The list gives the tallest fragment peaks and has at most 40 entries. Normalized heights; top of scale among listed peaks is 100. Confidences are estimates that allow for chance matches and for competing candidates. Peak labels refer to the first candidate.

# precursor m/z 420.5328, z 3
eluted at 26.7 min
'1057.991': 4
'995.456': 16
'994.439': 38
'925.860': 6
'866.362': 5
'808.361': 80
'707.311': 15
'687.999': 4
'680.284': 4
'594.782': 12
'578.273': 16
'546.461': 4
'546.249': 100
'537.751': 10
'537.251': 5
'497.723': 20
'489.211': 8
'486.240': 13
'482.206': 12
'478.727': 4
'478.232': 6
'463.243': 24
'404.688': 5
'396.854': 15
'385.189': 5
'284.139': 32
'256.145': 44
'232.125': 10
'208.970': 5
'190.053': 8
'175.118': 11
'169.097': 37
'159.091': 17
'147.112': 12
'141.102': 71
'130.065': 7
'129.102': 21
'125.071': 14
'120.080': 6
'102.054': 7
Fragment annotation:
546.249 y(8)^2
808.361 y(6)
141.102 a(2)
256.145 internal-PW-CO
994.439 y(7)
169.097 b(2)
284.139 internal-PW
463.243 y(3)
129.102 y(1)-H2O
497.723 y(7)^2
159.091 Imm-W
578.273 y(4)
707.311 y(5)
396.854 y(9)^3
147.112 y(1)
594.782 y(9)^2
232.125 y(3)^2
489.211 y(7)-NH3^2
102.054 Imm-E
385.189 internal-PWT
537.251 y(8)-H2O^2
404.688 y(6)^2
Putative peptide: APPWTEDC[+57.0215]RK, probability 99%
Precursor error: +0.1 ppm
Explained intensity: 81%
Protein: Acid ceramidase (ASAH1, Q13510)
Organism: Homo sapiens
Neutral mass: 1258.577 Da
Order taken from the database: C8-R9

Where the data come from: Source species: Homo sapiens. Fragmentation technique: HCD.